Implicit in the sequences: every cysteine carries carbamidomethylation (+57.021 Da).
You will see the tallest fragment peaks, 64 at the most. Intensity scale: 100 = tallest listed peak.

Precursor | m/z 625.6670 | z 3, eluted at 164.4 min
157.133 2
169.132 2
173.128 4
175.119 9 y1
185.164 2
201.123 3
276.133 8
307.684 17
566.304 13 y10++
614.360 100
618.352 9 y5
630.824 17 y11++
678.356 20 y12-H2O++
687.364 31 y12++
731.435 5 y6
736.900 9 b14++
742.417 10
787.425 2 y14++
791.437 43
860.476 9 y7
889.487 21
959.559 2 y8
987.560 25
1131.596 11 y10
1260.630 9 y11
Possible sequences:
  LGMTVIEGDVEISKLDR, 99%
Mods: none
Theoretical neutral mass: 1873.9819 Da
Error: -1.5 ppm
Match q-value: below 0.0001
Measured neutral mass: 1873.979 Da
Apparently also in the isolation window: ALAVAHDIPVFQPQTLR [z=3] - 614.360 -> y5; 742.417 -> y6; 791.437 -> b8; 889.487 -> y7; 987.560 -> b10

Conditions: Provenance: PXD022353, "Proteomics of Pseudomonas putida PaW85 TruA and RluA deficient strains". The sample under study is from Pseudomonas putida KT2440. Conditions of this sample: strain: PaW85 (KT2440 isogenic); material: whole cells; genotype: rluA deletion; medium: M9 glucose + casamino acids; time: mid-log phase. Protease used: trypsin. Acquired on LTQ Orbitrap XL.